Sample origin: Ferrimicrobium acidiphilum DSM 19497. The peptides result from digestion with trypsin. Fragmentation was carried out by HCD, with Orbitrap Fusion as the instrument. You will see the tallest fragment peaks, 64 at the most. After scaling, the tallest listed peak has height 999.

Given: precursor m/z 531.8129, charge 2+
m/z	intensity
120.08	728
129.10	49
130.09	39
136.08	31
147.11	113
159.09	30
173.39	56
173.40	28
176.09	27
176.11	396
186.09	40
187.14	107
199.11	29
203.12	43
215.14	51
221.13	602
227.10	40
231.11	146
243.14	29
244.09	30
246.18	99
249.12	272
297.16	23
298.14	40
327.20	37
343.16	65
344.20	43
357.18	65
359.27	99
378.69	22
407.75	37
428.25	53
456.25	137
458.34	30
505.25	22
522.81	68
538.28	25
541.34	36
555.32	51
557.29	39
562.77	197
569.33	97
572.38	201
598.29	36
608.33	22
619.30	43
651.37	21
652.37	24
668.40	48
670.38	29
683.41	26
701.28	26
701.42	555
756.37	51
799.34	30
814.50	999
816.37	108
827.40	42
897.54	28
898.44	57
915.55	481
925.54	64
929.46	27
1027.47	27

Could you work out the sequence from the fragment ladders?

The uncharged mass of the precursor at m/z 531.8129 (2+) is 1061.611 Da.

y ions read from the C-terminal end; the starting point is water plus a proton (19.018):
y1 147.11: +128.09 = K
y2 246.18: +99.07 = V
y3 359.27: +113.09 = L/I
y4 458.34: +99.07 = V
y5 572.38: +114.04 = N
y6 701.42: +129.04 = E
y7 814.50: +113.08 = L/I
y8 915.55: +101.05 = T
The last y ion falls 147.07 short of MH+, which corresponds to F

With a calculated mass of 1061.612 Da, FTLENVLVK is the matched peptide. The masses do not tell L from I, so that choice is not read from the ladders.

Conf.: 99%
Peak assignments: 147.11 y1 +K; 246.18 y2 +V; 359.27 y3 +L; 458.34 y4 +V; 572.38 y5 +N; 701.42 y6 +E; 814.50 y7 +L; 407.75 y7 2+; 915.55 y8 +T; 249.12 b2 +FT; 129.10 y1-H2O; 130.09 y1-NH3; 683.41 y6-H2O; 897.54 y8-H2O; 231.11 b2-H2O; 344.20 b3-H2O; 221.13 a2; 522.81 prec-H2O 2+; 187.14 int TL-CO; 215.14 int TL; 244.09 int EN; 327.20 int NVL; 343.16 int ENV; 357.18 int LEN; 456.25 int LENV; 120.08 immonium F